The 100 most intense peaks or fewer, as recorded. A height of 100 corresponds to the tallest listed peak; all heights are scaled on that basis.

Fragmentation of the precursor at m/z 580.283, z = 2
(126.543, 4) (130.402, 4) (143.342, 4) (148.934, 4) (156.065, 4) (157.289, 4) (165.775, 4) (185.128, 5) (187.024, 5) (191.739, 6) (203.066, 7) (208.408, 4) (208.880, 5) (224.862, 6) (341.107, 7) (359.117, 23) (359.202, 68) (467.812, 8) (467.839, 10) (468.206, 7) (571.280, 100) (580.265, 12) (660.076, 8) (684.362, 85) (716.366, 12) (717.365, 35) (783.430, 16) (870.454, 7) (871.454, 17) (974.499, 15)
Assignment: SDSSVLPDPSR, very high, 99%
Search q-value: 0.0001; Stretches of unproven order: S1-D2, P7-D8, P9-R11
Matched peaks: 203.066 is b2 | 359.117 is b4-H2O | 359.202 is y3 | 571.280 is y5 | 684.362 is y6 | 783.430 is y7 | 870.454 is y8

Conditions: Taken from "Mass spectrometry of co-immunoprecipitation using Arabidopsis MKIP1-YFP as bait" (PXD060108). The sample analysed here came from Arabidopsis thaliana. Experimental condition: strain: Col-0; extract: anti-YFP co-immunoprecipitate. Proteolytic enzyme: trypsin. The instrument in this experiment was Q Exactive. These are deconvoluted peaks, so an ion of higher charge, the precursor included, can appear at its 1+ m/z.